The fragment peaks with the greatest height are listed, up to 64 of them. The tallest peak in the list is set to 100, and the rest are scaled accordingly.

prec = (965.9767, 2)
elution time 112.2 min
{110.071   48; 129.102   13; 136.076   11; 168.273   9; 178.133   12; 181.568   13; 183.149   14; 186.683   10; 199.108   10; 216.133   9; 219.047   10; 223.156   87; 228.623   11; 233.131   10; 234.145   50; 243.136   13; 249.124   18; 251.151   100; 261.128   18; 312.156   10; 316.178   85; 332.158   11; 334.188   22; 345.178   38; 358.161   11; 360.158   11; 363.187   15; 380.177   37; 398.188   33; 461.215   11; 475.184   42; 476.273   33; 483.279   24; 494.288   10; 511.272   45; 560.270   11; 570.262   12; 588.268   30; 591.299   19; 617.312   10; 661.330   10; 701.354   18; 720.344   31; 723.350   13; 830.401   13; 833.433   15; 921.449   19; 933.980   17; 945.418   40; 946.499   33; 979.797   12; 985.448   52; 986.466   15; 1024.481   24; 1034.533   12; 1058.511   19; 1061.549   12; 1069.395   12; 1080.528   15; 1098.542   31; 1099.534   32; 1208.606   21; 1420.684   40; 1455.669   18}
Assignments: 234.145 is y2; 363.187 is y3; 476.273 is y4; 591.299 is y5; 720.344 is y6; 833.433 is y7; 946.499 is y8; 1061.549 is y9; 1208.606 is y10; 1420.684 is y12; 251.151 is b2; 398.188 is b3; 511.272 is b4; 723.350 is b6; 985.448 is b8; 1098.542 is b9; 1455.669 is b12; 129.102 is y1-H2O; 216.133 is y2-H2O; 345.178 is y3-H2O; 334.188 is b3-CH4SO; 380.177 is b3-H2O; 921.449 is b8-CH4SO; 1034.533 is b9-CH4SO; 1080.528 is b9-H2O; 223.156 is a2; 483.279 is a4; 933.980 is precursor-CH4SO 2+; 233.131 is int(LM[Oxidation]-CO); 243.136 is int(LE); 261.128 is int(LM[Oxidation]); 358.161 is int(LED); 360.158 is int(PDF); 475.184 is int(PDFD); 588.268 is int(PDFDL); 701.354 is int(PDFDLL); 110.071 is Imm-H
Call: HLM[Oxidation]LPDFDLLEDIESK
Estimated confidence: 99%
Mods: oxidation on M3
Molecular formula: C86H135N19O29S
Calculated monoisotopic mass: 1929.9394 Da
Explained intensity: 70%
Backbone bonds with an ion: 12 of 15
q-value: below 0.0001
From protein: X-ray repair cross-complementing protein 5 (XRCC5, P13010)
Neutral mass: 1929.939 Da

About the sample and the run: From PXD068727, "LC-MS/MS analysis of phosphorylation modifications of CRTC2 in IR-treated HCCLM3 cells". The sample material stems from Homo sapiens. Sample details: strain: HCCLM3; material: cells; treatment: ionizing irradiation; extract: CRTC2 pull-down, tryptic digest. The sample was digested using trypsin. Which instrument and fragmentation? Orbitrap Eclipse and HCD.